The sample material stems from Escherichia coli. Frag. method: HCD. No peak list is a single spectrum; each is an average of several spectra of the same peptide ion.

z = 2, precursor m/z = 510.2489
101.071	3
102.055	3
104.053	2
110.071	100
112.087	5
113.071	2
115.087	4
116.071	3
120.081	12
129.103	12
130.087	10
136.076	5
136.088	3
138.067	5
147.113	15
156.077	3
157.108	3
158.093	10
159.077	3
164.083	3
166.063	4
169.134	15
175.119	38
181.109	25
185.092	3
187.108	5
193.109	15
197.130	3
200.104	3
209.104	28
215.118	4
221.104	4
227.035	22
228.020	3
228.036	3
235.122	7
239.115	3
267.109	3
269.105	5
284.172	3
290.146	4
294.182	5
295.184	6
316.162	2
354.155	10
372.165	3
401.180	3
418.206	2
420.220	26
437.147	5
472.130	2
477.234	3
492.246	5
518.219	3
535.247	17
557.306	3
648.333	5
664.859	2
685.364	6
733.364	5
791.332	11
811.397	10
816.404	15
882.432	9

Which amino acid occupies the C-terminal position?
That is arginine (R).

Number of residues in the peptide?
Length: 9 residues.

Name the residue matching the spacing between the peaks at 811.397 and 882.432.
It works out to 71.035, which fits alanine (A) (residue mass 71.037).

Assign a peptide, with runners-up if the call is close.
HAYLN(+0.98)STGR (0.99)

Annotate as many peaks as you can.
imm. H = 110.071, imm. R-NH3 = 112.087, imm. Y = 136.076, y1-H2O = 157.108, y1-NH3 = 158.093, int(TG) = 159.077, y1 = 175.119, a2 = 181.109, b2 = 209.104, y3-NH3 = 316.162, b3-H2O = 354.155, b3 = 372.165, y4 = 420.220, y5-NH3 = 518.219, y5 = 535.247, y6 = 648.333, y7 = 811.397, y8 = 882.432

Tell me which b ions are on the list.
b2 and b3.

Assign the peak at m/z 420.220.
At m/z 420.220: y4, corresponding to the last 4 residues (STGR), charge 1+.